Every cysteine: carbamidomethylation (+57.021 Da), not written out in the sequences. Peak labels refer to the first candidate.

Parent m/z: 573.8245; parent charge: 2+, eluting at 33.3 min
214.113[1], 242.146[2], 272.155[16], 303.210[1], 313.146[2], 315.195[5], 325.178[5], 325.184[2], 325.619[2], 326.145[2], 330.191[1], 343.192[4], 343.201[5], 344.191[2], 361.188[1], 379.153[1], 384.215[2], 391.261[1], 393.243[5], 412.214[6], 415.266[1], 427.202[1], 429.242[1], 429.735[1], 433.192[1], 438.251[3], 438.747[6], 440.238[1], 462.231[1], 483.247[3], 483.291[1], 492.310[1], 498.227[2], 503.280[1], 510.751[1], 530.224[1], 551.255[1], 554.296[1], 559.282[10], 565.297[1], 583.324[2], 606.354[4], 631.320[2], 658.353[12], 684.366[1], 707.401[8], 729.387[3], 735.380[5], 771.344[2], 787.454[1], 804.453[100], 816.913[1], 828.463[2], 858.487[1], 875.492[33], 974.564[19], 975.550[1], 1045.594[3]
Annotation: 393.24 is y3; 492.31 is y4; 606.35 is y5; 707.40 is y6; 804.45 is y7; 875.49 is y8; 438.25 is y8²⁺; 974.56 is y9; 1045.59 is y10; 272.16 is b3; 343.20 is b4; 440.24 is b5; 858.49 is y8-NH3; 429.24 is y8-H2O²⁺; 429.74 is y8-NH3²⁺; 325.18 is b4-H2O; 242.15 is AVA internal; 313.15 is PTN internal; 412.21 is PTNV internal; 462.23 is TNVF internal; 559.28 is PTNVF internal; 658.35 is PTNVFV internal
Proposed peptide: TAVAPTNVFVK
Match probability: 99%
Elemental formula: C53H87N13O15 | Calculated monoisotopic mass: 1145.6445 Da | Intensity explained: 77% | Bond coverage: 8 of 10 | Observed mass: 1145.634 Da

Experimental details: The proteins were cleaved with trypsin.